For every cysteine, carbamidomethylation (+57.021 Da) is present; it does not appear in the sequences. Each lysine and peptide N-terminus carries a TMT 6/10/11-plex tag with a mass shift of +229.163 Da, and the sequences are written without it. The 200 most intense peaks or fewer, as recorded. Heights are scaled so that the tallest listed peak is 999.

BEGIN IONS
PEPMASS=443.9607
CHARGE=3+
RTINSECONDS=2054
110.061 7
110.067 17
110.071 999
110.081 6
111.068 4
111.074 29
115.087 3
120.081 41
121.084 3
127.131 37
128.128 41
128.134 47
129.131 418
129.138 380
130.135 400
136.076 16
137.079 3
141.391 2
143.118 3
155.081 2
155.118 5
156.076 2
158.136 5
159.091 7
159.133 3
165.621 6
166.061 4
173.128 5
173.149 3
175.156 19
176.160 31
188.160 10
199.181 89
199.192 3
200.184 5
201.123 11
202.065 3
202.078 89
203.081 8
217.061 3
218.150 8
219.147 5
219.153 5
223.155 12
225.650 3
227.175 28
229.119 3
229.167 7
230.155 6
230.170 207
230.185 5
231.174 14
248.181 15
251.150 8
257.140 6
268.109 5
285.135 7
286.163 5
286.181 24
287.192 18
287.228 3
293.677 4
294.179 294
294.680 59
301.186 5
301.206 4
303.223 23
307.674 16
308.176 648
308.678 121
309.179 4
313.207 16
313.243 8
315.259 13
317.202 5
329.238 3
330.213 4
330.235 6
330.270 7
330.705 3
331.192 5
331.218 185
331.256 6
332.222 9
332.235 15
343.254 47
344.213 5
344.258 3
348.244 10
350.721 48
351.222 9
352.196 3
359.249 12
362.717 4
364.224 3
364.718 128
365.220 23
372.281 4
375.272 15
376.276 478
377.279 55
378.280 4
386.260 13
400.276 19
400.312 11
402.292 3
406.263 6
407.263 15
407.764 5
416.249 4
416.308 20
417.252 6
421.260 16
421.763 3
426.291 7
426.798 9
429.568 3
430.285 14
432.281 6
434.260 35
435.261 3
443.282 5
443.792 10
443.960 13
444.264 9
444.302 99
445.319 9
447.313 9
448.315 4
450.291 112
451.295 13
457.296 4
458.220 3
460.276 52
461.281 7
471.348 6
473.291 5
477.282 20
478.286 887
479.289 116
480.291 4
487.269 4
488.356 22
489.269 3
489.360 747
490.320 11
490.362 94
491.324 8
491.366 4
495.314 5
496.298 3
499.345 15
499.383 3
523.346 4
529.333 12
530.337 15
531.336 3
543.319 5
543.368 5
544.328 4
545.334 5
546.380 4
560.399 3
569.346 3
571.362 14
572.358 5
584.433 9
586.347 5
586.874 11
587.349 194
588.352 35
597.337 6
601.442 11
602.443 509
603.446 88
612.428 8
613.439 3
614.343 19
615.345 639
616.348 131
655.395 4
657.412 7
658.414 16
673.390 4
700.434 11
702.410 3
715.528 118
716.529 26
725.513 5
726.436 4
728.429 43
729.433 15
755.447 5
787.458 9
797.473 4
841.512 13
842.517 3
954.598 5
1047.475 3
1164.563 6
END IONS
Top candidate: TFHLLLK
Posterior probability: 99%
Formula: C59[13C]8H110N12[15N]2O13 | Error: +1.3 ppm | Cleavages seen: 6 of 6 | Measured neutral mass: 1328.860 Da | Order not fixed by the main ion series: none
Fragment annotation: y1 = 376.276, y2 = 489.360, y3 = 602.443, y4 = 715.528, y5++ = 426.798, b1 = 331.218, b2 = 478.286, b3 = 615.345, b3++ = 308.176, b4 = 728.429, b4++ = 364.718, b5 = 841.512, b5++ = 421.260, b6 = 954.598, y1-NH3 = 359.249, y2-H2O = 471.348, y3-H2O = 584.433, b2-H2O = 460.276, b3-H2O = 597.337, a1 = 303.223, a2 = 450.291, a3 = 587.349, a4 = 700.434, precursor+++ = 443.960, internal-LL-CO = 199.181, internal-HL-CO = 223.155, internal-LL = 227.175, internal-HL = 251.150, internal-FH-CO = 257.140, internal-FH = 285.135, imm H = 110.071, imm F = 120.081, tag ion = 230.170, tag reporter = 127.131, tag reporter = 128.128, tag reporter = 128.134, tag reporter = 129.131, tag reporter = 129.138, tag reporter = 130.135, imm H iso1 = 111.074, imm F iso1 = 121.084, internal-LL-CO iso1 = 200.184, tag ion iso1 = 231.174, b3++ iso1 = 308.678, b3++ iso2 = 309.179, b1 iso1 = 332.222, b4++ iso1 = 365.220, y1 iso1 = 377.279, y1 iso2 = 378.280, b5++ iso1 = 421.763, a2 iso1 = 451.295, b2-H2O iso1 = 461.281, b2 iso1 = 479.289, b2 iso2 = 480.291, y2 iso1 = 490.362, y2 iso2 = 491.366, a3 iso1 = 588.352, y3 iso1 = 603.446, b3 iso1 = 616.348, y4 iso1 = 716.529, b4 iso1 = 729.433, b5 iso1 = 842.517

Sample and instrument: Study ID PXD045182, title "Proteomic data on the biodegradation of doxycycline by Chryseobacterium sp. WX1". Sample source (organism): Chryseobacterium sp. P567. Experimental condition: strain: WX1; material: cells; time: 24 h; medium: doxycycline degradation medium. The protease used was trypsin. Data were collected with HCD fragmentation on Orbitrap Exploris 480.